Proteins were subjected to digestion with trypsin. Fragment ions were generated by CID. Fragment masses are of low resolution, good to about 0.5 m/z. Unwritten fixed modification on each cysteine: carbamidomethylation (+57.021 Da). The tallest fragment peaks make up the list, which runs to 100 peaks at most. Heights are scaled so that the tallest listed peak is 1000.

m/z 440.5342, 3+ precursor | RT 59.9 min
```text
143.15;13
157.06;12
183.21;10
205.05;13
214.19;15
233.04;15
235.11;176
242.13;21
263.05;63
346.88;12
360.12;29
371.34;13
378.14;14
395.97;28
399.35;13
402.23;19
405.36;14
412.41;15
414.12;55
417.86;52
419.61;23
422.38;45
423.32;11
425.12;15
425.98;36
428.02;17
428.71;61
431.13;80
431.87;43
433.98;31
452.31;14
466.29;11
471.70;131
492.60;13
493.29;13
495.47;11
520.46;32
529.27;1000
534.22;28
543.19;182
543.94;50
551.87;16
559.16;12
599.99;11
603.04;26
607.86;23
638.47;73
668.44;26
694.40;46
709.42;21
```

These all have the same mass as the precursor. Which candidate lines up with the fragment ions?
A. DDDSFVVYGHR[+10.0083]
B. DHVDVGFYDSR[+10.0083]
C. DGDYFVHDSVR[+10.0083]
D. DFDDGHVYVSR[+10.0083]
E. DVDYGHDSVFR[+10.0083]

Selected: D, DFDDGHVYVSR[+10.0083]. Compare the matched b and y ions: 1 for A, 3 for B, 3 for C, 9 for D and 5 for E.

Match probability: 99%
Peak annotations:
  235.11 a2
  263.05 b2
  360.12 b3-18
  414.12 y7^2+
  471.70 y8^2+
  529.27 y9^2+
  534.22 y4
  603.04 y10^2+